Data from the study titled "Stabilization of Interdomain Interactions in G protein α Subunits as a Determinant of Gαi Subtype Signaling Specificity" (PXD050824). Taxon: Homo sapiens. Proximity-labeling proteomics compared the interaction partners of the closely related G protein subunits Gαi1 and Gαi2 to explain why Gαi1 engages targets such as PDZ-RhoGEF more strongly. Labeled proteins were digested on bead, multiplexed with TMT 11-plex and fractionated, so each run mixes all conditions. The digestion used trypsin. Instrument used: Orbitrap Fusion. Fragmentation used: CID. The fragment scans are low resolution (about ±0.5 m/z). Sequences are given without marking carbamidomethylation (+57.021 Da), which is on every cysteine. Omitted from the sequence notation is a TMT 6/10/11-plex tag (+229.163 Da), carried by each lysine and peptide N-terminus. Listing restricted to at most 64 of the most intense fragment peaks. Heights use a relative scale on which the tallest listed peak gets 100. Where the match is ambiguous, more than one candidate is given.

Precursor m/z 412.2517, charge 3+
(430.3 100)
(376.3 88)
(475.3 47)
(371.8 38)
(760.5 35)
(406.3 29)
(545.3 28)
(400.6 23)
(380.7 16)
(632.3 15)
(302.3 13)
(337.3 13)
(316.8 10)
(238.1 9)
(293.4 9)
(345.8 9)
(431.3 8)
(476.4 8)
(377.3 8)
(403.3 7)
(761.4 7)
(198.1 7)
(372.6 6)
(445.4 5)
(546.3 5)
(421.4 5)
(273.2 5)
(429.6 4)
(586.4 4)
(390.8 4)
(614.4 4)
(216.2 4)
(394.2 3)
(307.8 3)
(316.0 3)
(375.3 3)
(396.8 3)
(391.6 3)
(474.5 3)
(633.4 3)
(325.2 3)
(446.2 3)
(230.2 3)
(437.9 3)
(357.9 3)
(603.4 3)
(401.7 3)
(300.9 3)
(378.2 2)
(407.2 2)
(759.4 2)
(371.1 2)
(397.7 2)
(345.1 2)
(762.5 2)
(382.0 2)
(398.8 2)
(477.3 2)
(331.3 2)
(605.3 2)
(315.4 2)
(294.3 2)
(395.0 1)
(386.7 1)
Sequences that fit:
#1 SEVSQVK - 0.99
PTMs: only the fixed ones
Mass error: -0.1 ppm
Matched intensity: 73%
Bond coverage: 4 of 6
Neutral mass: 1233.733 Da
Assigned peaks:
(430.3 100) (b6++)
(376.3 88) (y1)
(475.3 47) (y2)
(371.8 38) (b5-H2O++)
(760.5 35) (b5)
(406.3 29) (parent-H2O+++)
(545.3 28) (b3)
(400.6 23) (none)
(380.7 16) (b5++)
(632.3 15) (b4)
(302.3 13) (y3++)
(337.3 13) (none)
(316.8 10) (b4++)
(238.1 9) (y2++)
(293.4 9) (none)
(345.8 9) (y4++)
(431.3 8) (none)
(476.4 8) (y2 isotope)
(377.3 8) (y1 isotope)
(403.3 7) (none)
(761.4 7) (b5 isotope)
(198.1 7) (none)
(372.6 6) (none)
(445.4 5) (none)
(546.3 5) (b3 isotope)
(421.4 5) (none)
(273.2 5) (none)
(429.6 4) (none)
(586.4 4) (y3-NH3)
(390.8 4) (none)
(614.4 4) (none)
(216.2 4) (none)
(394.2 3) (none)
(307.8 3) (none)
(316.0 3) (none)
(375.3 3) (none)
(396.8 3) (none)
(391.6 3) (none)
(474.5 3) (none)
(633.4 3) (b4 isotope)
(325.2 3) (none)
(446.2 3) (none)
(230.2 3) (none)
(437.9 3) (none)
(357.9 3) (none)
(603.4 3) (y3)
(401.7 3) (none)
(300.9 3) (none)
(378.2 2) (none)
(407.2 2) (none)
(759.4 2) (none)
(371.1 2) (none)
(397.7 2) (none)
(345.1 2) (none)
(762.5 2) (none)
(382.0 2) (none)
(398.8 2) (none)
(477.3 2) (none)
(331.3 2) (none)
(605.3 2) (none)
(315.4 2) (none)
(294.3 2) (none)
(395.0 1) (none)
(386.7 1) (none)